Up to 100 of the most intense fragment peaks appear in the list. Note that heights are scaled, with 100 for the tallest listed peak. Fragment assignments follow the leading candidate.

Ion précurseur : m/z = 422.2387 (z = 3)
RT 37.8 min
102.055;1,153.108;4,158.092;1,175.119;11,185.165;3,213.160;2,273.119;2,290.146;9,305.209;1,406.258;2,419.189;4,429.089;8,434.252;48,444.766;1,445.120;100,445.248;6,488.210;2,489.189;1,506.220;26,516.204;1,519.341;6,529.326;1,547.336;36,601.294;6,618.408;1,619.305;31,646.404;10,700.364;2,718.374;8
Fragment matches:
ion	m/z
Imm-E	102.055
y1-NH3	158.092
y1	175.119
internal-IV-CO	185.165
internal-IV	213.160
y2-NH3	273.119
y2	290.146
cleaved tag	305.209
a1	406.258
y3	419.189
b1	434.252
y4-H2O	488.210
y4-NH3	489.189
y4	506.220
a2	519.341
b2-H2O	529.326
b2	547.336
y5-H2O	601.294
a3	618.408
y5	619.305
b3	646.404
y6-H2O	700.364
y6	718.374
Best hit: (+304.21)-EIVLSEDR
Confidence: weak, 50%
Not ruled out: (+304.21)-ELVLSEDR, weak, 50%
These differ only by I and L, which have the same mass.

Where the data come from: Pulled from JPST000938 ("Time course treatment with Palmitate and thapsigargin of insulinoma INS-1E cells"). Sample from Rattus rattus. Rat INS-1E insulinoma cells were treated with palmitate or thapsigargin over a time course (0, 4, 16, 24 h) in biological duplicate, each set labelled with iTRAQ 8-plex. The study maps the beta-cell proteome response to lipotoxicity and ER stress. Proteins were cut into peptides with trypsin. The fragmentation method was HCD, and the measurements were made on LTQ Orbitrap Velos.